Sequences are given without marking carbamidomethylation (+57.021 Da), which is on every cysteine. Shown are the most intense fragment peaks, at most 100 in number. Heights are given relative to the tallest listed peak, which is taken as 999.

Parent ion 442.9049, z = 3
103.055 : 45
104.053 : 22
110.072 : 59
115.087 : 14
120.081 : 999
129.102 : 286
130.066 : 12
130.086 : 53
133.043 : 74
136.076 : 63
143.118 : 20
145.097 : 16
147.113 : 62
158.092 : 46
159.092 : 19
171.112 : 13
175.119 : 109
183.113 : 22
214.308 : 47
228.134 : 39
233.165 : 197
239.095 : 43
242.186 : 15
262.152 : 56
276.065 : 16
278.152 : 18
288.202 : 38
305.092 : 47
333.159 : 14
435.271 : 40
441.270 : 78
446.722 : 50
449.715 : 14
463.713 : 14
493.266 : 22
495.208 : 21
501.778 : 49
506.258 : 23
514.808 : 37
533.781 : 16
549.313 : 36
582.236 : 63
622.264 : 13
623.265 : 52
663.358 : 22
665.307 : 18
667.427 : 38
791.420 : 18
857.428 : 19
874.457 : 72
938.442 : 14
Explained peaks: 104.053 = imm(M), 120.081 = imm(F), 158.092 = y1-NH3, 175.119 = y1, 233.165 = a2, 242.186 = internal IK, 288.202 = y2, 435.271 = y3, 446.722 = b7^2, 501.778 = y8-CH4SO^2, 533.781 = y8^2, 549.313 = y4, 663.358 = y5, 791.420 = y6, 874.457 = y7-CH4SO, 938.442 = y7
Best hit: FIKM[Oxidation]QNNFLR (99%)
Modifications: oxidation on M4; Calculated mass: 1325.6914 Da; Share of listed intensity explained: 55%; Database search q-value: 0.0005

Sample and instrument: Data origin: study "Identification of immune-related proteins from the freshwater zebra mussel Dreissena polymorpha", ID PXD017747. Taxonomy: Dreissena polymorpha. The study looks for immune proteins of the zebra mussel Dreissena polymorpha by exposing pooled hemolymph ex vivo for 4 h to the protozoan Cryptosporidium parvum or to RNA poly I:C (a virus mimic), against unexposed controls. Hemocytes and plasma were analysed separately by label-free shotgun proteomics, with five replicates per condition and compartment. The peptides come from proteins digested with trypsin. Tandem mass spectra were obtained on Q Exactive HF.